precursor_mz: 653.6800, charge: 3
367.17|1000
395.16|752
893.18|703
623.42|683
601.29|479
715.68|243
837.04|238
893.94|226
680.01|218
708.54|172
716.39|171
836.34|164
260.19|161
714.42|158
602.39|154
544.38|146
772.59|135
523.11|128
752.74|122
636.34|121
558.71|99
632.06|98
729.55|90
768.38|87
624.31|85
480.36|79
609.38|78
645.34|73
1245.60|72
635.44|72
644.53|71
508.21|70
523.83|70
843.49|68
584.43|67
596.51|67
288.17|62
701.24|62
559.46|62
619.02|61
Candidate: (cam)-VRPC(cam)VVYGGAEIGQQIR
Confidence in the match: favoured, 70%
Observed mass: 1958.018 Da
Peak annotations: 288.17 [y(2)]; 523.11 [b(9)++]; 544.38 [y(4)]; 558.71 [b(10)++]; 584.43 [y(5)-NH3]; 596.51 [y(11)++]; 601.29 [y(5)]; 602.39 [y(5) 13C]; 623.42 [b(11)++]; 680.01 [b(12)++]; 708.54 [b(13)++]; 714.42 [y(6)]; 768.38 [b(6)]; 772.59 [b(14)++]; 836.34 [b(15)++]; 843.49 [y(7)]; 893.18 [b(16)++]; 1245.60 [b(11)]

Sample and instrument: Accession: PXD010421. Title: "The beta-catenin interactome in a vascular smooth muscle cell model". Source organism: Rattus norvegicus. The sample: strain: A10 (ATCC CRL-1476); material: aortic vascular smooth muscle cells; medium: high glucose DMEM with 10% fetal bovine serum; treatment: rabbit serum control pull-down; extract: immunoprecipitate eluate. Enzyme: trypsin. Precursors were fragmented using CID; instrument: LTQ Orbitrap Elite. Fragments were measured at unit resolution, so match them within 0.5 m/z.